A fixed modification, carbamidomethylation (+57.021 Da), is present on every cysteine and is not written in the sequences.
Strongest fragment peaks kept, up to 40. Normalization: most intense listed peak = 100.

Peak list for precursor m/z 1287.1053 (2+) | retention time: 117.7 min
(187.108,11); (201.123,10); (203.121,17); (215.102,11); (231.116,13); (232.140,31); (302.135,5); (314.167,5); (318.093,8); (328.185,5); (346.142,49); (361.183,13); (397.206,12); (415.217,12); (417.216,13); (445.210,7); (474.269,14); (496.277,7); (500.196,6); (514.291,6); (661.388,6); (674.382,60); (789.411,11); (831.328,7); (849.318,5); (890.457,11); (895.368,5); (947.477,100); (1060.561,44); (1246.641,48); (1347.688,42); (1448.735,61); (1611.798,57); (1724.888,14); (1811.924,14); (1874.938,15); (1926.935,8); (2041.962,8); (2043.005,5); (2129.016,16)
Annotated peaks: 947.477 -> y9, 1448.735 -> y13, 674.382 -> y6, 1611.798 -> y14, 346.142 -> b3, 1246.641 -> y11, 1060.561 -> y10, 1347.688 -> y12, 232.140 -> y2, 203.121 -> a2, 2129.016 -> y19, 474.269 -> y4, 1724.888 -> y15, 1811.924 -> y16, 231.116 -> b2, 361.183 -> y3, 417.216 -> a4, 789.411 -> y7, 890.457 -> y8, 187.108 -> int VS, 215.102 -> int VD, 201.123 -> int SL, 2041.962 -> y18, 318.093 -> int SDD, 1926.935 -> y17, 445.210 -> b4, 302.135 -> int DVS
Suggested sequence: MVDVSDDSLYTTWIGTDSLLEGR (confident)
Modifications: none
Theoretical neutral mass: 2572.2003 Da
Explained intensity: 88%
Backbone bonds with an ion: 19 of 22
Order not fixed by the main ion series: M1-V2, S18-L19, G22-R23

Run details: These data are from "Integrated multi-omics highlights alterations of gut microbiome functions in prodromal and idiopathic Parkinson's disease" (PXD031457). Fecal proteins reduced (DTT), alkylated (iodoacetamide), SP3 bead clean-up, trypsin digestion, two peptide elution fractions; nanoLC on Acclaim PepMap C18 coupled via TriVersa NanoMate to Q Exactive HF, full MS 350-1550 m/z at 120,000 resolution, label-free. Digested with trypsin. Instrument for these spectra: Q Exactive HF.